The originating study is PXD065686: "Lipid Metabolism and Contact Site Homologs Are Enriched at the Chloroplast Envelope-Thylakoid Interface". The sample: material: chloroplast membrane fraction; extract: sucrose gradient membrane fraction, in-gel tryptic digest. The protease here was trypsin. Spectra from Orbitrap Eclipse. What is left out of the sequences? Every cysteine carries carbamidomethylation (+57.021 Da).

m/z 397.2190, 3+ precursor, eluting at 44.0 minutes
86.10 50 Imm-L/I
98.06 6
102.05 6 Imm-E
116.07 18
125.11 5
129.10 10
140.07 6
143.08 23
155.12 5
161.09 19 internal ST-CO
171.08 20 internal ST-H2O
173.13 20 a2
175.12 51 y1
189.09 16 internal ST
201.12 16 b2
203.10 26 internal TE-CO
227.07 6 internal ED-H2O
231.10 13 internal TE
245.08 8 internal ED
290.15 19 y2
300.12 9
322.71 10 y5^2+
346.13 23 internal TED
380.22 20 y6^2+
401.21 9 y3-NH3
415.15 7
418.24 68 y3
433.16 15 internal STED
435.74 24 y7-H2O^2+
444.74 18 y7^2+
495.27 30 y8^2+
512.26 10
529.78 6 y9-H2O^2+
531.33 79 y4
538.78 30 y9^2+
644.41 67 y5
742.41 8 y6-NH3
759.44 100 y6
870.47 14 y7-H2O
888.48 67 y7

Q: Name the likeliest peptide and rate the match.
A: LSTEDLIKDR
Probability: 99%

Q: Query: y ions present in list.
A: y1, y2, y3, y4, y5, y6, y7, y8 and y9.

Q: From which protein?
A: Acetyl-coenzyme A carboxylase carboxyl transferase subunit alpha, chloroplastic (ACCA, Q41008, Pisum sativum), residues 384 to 393 (not unique: other genes encoding it, 1).

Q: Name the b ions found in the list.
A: b2.